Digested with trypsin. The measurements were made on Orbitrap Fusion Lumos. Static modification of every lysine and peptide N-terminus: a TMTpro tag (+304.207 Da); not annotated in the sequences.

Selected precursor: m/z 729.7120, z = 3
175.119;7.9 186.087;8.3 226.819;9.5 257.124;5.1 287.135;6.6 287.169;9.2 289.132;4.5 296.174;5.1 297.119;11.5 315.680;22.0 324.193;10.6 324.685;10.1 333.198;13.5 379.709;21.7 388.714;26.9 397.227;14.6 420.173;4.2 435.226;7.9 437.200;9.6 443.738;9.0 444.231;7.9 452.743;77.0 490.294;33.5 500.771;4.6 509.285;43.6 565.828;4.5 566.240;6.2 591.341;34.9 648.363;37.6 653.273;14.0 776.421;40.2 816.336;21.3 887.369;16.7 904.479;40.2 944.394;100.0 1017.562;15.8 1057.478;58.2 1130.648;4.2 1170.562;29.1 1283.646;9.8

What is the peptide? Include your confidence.
GQTGQQLLLGAYSEMMR
Est. probability: 99%

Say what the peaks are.
- y1, 175.119
- int GQ, 186.087
- int QQ, 257.124
- int QTG, 287.135
- y2-NH3, 289.132
- y3-NH3, 420.173
- y3, 437.200
- b2, 490.294
- y4, 566.240
- b3, 591.341
- b4, 648.363
- y5, 653.273
- b5, 776.421
- y6, 816.336
- y7, 887.369
- b6, 904.479
- y8, 944.394
- b7, 1017.562
- y9, 1057.478
- b8, 1130.648
- y10, 1170.562
- y11, 1283.646

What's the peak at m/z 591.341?
Ion: b3. m/z: 591.341. Corresponds to the first 3 residues (GQT), charge 1+.

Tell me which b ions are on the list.
b2, b3, b4, b5, b6, b7 and b8.